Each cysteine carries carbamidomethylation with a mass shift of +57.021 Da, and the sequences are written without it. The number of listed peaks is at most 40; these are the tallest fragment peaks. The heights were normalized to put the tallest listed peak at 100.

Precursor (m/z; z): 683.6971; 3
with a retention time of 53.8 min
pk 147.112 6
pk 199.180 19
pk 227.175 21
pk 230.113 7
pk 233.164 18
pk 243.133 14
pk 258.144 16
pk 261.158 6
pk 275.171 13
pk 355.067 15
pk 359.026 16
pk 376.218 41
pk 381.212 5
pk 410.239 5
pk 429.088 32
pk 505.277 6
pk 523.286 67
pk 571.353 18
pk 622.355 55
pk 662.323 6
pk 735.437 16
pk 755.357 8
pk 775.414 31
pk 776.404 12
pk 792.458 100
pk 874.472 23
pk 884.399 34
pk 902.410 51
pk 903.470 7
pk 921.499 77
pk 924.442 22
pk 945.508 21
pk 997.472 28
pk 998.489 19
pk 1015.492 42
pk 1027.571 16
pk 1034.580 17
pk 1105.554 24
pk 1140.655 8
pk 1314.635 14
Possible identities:
1. LGGTVEDTELIEGLVFTQK - very strong, 99%
Modified residues: none
Formula: C91H149N21O32
Precursor error: +0.8 ppm
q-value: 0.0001
Source protein: T-complex protein 1 subunit delta (NEZAVI_LOCUS12387, A0A9P0MSY5)
Species: Nezara viridula
Residues whose order the peaks leave open: L1-E9
Annotated peaks: 147.112 -> y(1), 199.180 -> int. LI-CO, 227.175 -> int. LI, 230.113 -> int. TQ, 243.133 -> int. EL, 258.144 -> y(2)-NH3, 275.171 -> y(2), 376.218 -> y(3), 410.239 -> b(5)-H2O, 505.277 -> y(4)-H2O, 523.286 -> y(4), 622.355 -> y(5), 735.437 -> y(6), 755.357 -> b(8)-H2O, 792.458 -> y(7), 884.399 -> b(9)-H2O, 902.410 -> b(9), 921.499 -> y(8), 997.472 -> b(10)-H2O, 1015.492 -> b(10), 1034.580 -> y(9), 1314.635 -> b(13)

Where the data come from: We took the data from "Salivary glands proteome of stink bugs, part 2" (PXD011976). The sample was taken from Nezara viridula. Recorded for this sample: material: salivary glands; sex and stage: mature female; extract: soluble protein extract, trypsin digest. The protease used was trypsin. Data acquired on Q Exactive Plus.